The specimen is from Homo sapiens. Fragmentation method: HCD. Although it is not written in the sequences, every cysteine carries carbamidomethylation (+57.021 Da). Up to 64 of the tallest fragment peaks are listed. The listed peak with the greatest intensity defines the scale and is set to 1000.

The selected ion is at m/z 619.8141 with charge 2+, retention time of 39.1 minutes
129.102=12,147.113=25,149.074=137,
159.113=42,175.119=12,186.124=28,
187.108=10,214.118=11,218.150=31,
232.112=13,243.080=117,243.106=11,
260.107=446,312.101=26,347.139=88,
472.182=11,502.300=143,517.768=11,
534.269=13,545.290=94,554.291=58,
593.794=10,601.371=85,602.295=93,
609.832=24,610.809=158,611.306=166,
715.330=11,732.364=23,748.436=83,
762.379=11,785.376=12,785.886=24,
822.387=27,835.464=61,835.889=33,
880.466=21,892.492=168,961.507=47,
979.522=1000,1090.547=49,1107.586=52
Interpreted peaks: {"y1-H2O+": 129.102, "y1+": 147.113, "y2+": 218.150, "a2+": 232.112, "b2-NH3+": 243.080, "b2+": 260.107, "b3+": 347.139, "y5+": 502.300, "y11-H2O++": 545.290, "y11++": 554.291, "y6+": 601.371, "precursor-H2O++": 610.809, "precursor-NH3++": 611.306, "y7+": 748.436, "y8+": 835.464, "y9+": 892.492, "y10-H2O+": 961.507, "y10+": 979.522, "y11-NH3+": 1090.547, "y11+": 1107.586}
Match: MQSGSFVGNLAK (99%)
Precursor error: +0.9 ppm
Cleavages seen: 9 of 11
Protein's organism: Homo sapiens
Measured neutral mass: 1237.614 Da
Stretches of unproven order: G8-L10